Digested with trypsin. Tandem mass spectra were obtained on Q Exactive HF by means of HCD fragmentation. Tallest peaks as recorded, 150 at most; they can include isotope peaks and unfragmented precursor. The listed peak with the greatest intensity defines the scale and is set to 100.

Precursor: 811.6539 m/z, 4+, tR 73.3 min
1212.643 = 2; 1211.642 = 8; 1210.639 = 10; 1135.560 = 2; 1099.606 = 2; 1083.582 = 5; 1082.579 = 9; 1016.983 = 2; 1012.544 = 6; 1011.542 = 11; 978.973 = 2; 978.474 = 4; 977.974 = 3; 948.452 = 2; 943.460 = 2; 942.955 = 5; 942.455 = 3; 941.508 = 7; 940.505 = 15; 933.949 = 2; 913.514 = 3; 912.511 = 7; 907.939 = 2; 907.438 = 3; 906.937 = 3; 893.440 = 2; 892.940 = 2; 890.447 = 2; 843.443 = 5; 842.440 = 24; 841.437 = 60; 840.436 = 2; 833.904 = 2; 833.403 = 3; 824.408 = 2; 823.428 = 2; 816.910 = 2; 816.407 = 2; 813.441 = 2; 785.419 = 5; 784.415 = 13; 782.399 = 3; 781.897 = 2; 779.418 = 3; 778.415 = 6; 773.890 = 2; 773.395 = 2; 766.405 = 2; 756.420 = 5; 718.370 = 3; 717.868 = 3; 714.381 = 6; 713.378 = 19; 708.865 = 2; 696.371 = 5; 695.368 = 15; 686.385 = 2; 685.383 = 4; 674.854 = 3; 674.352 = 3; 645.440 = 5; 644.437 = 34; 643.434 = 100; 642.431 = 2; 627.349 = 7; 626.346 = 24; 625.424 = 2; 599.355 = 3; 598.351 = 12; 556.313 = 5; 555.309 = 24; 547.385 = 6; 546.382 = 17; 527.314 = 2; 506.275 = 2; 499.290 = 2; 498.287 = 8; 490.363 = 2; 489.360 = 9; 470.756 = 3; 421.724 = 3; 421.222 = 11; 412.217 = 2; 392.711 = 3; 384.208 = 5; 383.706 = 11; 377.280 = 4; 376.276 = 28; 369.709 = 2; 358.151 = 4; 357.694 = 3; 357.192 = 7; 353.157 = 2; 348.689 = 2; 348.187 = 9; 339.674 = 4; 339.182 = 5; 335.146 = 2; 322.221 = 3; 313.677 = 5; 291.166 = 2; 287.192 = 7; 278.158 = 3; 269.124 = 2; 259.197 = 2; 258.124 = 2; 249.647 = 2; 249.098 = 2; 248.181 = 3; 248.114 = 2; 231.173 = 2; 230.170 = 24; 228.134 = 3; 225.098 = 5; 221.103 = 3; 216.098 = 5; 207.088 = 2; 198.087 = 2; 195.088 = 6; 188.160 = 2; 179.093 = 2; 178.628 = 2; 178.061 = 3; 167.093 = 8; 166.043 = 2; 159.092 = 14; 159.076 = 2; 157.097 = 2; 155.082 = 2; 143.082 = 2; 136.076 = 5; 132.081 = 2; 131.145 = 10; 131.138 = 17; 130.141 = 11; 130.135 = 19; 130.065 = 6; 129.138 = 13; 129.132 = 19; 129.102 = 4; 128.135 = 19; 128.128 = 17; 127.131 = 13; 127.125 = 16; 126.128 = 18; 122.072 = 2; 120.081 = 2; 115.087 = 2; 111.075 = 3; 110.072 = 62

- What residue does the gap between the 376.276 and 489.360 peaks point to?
  The residue mass of leucine or isoleucine (L/I) is 113.084, which matches the gap of 113.084.

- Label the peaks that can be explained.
  y1 +K[+229.1629] 376.276; y2 +L 489.360; y3 +G 546.382; y4 +P 643.434; y4^2 322.221; b1 +[+229.1629]-G 287.192; b3 +PN 498.287; b4 +G 555.309; b5 +A 626.346; b6 +S 713.378; b7 +A 784.415; b8 +G 841.437; b9 +V 940.505; b10 +A 1011.542; b11 +A 1082.579; b12 +Q 1210.639; b13^2 +H 674.352; b14^2 +S 717.868; b15^2 +Q 781.897; b16^2 +C 833.403; b17^2 +F 906.937; b18^2 +A 942.455; b19^2 +A 977.974; y4-H2O 625.424; b6-H2O 695.368; b7-H2O 766.405; b8-H2O 823.428; b8-NH3 824.408; b14-H2O^2 708.865; b18-NH3^2 933.949; a1 259.197; a4 527.314; a5 598.351; a6 685.383; a7 756.420; a8 813.441; a9 912.511; int. AA-CO 115.087; int. GV-CO 129.102; int. AA 143.082; int. PG 155.082; int. GV 157.097; int. AS 159.076; int. GH-CO 167.093; int. GH 195.088; int. SQ-H2O 198.087; int. HS-H2O 207.088; int. SQ 216.098; int. HS 225.098; int. AGV 228.134; int. AW 258.124; int. PNG 269.124; int. QHS-H2O 335.146; int. QHS 353.157; int. YGH 358.151; imm(H) 110.072; imm(F) 120.081; imm(Y) 136.076; imm(W) 159.092; intact tag 230.170; reporter 126.128; reporter 127.125; reporter 127.131; reporter 128.128; reporter 128.135; reporter 129.132; reporter 129.138; reporter 130.135; reporter 130.141; reporter 131.138; reporter 131.145; imm(H) iso1 111.075; intact tag iso1 231.173; y1 iso1 377.280; y2 iso1 490.363; b3 iso1 499.290; y3 iso1 547.385; b4 iso1 556.313; a5 iso1 599.355; b5 iso1 627.349; y4 iso1 644.437; y4 iso2 645.440; b13^2 iso1 674.854; a6 iso1 686.385; b6-H2O iso1 696.371; b6 iso1 714.381; b14^2 iso1 718.370; b15^2 iso1 782.399; b7 iso1 785.419; b16^2 iso1 833.904; b8 iso1 842.440; b8 iso2 843.443; b17^2 iso1 907.438; b17^2 iso2 907.939; a9 iso1 913.514; b9 iso1 941.508; b18^2 iso1 942.955; b18^2 iso2 943.460; b19^2 iso1 978.474; b19^2 iso2 978.973; b10 iso1 1012.544; b11 iso1 1083.582; b12 iso1 1211.642; b12 iso2 1212.643

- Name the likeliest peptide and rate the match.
  [+229.1629]-GPNGASAGVAAQHSQCFAAWYGHCPGLK[+229.1629]
Confidence: very high, 99%

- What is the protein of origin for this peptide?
  Pyruvate dehydrogenase E1 component subunit beta, mitochondrial (PDHB, P11177), residues 146 to 173.

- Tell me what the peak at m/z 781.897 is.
  What appears at m/z 781.897 is b15^2, namely the first 15 residues (GPNGASAGVAAQHSQ), charge 2+.

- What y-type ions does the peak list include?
  y1, y2, y3 and y4.

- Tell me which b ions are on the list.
  b1, b3, b4, b5, b6, b7, b8, b9, b10, b11, b12, b13, b14, b15, b16, b17, b18 and b19.